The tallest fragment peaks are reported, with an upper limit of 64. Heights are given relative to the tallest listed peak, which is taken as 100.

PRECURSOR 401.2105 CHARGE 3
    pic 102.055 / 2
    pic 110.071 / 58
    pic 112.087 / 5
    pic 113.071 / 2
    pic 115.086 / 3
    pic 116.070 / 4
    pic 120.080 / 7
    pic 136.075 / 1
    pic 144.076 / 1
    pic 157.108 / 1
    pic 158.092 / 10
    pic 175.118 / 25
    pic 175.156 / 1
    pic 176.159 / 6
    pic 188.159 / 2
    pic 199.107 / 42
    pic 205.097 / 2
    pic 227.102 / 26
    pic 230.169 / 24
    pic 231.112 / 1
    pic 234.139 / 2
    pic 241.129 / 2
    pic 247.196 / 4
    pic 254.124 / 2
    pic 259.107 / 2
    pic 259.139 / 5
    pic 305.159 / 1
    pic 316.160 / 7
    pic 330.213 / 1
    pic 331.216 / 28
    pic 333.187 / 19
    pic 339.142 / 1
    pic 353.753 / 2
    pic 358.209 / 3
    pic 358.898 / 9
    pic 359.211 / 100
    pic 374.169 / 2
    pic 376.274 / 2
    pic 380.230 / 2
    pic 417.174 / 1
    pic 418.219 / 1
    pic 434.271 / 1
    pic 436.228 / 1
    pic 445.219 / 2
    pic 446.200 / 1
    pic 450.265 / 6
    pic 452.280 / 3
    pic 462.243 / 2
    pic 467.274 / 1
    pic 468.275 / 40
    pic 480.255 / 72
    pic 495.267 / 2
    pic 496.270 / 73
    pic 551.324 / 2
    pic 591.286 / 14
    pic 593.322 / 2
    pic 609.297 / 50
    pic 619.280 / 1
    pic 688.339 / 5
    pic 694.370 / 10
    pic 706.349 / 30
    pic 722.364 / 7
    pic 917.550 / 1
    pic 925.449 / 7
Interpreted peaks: 359.211 (b1), 496.270 (b2), 480.255 (y4), 110.071 (imm(H)), 609.297 (y5), 199.107 (int PE-CO), 468.275 (a2), 706.349 (y6), 331.216 (a1), 227.102 (int PE), 175.118 (y1), 230.169 (intact tag), 333.187 (y3), 591.286 (y5-H2O), 694.370 (a4), 158.092 (y1-NH3), 120.080 (imm(F)), 722.364 (b4), 316.160 (y3-NH3), 259.139 (y2-NH3), 112.087 (imm(R-NH3)), 688.339 (y6-H2O), 374.169 (int PEF), 205.097 (int FG), 102.055 (imm(E)), 593.322 (b3), 462.243 (y4-H2O), 157.108 (y1-H2O)
Proposed peptides:
1) [+229.1629]-EHPEFGTR [near certain]
Theoretical neutral mass: 1200.6090 Da | Precursor mass error: +0.5 ppm | Matched intensity: 88% | Bond coverage: 6 of 7 | Protein: Kinesin motor domain-containing protein (NEMVEDRAFT_v1g97853, A7RYD6) | Position in protein: 166-173 | Organism: Nematostella vectensis | Measured neutral mass: 1200.610 Da | Stretches of unproven order: G6-T7

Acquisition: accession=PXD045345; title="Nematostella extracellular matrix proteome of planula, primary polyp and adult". The sample material stems from Nematostella vectensis. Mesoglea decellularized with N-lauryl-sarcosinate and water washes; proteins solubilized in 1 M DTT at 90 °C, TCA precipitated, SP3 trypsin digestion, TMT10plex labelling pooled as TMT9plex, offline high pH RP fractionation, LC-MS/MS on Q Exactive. The sample: material: decellularized mesoglea (extracellular matrix). The peptides result from digestion with trypsin. Source instrument: Q Exactive.